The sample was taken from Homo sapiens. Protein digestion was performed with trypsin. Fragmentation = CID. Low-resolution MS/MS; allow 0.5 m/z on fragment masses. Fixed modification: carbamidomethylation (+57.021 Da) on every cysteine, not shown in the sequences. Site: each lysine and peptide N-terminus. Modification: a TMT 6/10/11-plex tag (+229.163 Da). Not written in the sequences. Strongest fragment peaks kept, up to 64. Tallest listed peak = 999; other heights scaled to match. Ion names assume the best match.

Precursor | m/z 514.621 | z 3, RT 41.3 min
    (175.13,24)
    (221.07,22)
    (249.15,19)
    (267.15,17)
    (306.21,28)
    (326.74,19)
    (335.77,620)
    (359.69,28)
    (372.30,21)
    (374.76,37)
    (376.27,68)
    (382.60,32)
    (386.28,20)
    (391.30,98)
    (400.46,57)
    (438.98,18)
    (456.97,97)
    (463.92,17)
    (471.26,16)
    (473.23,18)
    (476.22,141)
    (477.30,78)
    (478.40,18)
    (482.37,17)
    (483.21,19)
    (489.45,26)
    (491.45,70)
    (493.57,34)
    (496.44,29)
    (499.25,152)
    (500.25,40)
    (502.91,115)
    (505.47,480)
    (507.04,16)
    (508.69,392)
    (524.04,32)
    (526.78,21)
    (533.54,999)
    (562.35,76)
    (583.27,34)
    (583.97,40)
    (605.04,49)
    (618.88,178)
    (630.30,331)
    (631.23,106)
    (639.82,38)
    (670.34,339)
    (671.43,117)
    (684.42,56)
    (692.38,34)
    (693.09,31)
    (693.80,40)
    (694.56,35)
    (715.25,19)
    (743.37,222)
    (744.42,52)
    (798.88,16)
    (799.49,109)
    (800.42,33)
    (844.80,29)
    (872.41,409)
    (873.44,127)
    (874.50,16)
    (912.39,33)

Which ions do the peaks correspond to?
175.13 = y1; 306.21 = y2; 335.77 = y6++; 386.28 = b2; 391.30 = y7-H2O++; 456.97 = y8++; 476.22 = y4; 499.25 = b3; 500.25 = b3 isotope; 505.47 = b7++; 508.69 = p-H2O+++; 533.54 = b8++; 562.35 = b9++; 618.88 = b10++; 630.30 = b4; 631.23 = b4 isotope; 670.34 = y6; 671.43 = y6 isotope; 684.42 = b11++; 743.37 = b5; 744.42 = b5 isotope; 799.49 = y7; 800.42 = y7 isotope; 872.41 = b6; 873.44 = b6 isotope; 912.39 = y8

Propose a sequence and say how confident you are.
VGLMLEHGGLMR (confident, 99%)

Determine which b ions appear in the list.
b2, b3, b4, b5, b6, b7, b8, b9, b10 and b11.

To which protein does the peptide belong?
Coiled-coil domain-containing protein 85C (CCDC85C, A6NKD9), residues 43 to 54.

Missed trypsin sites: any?
No missed sites.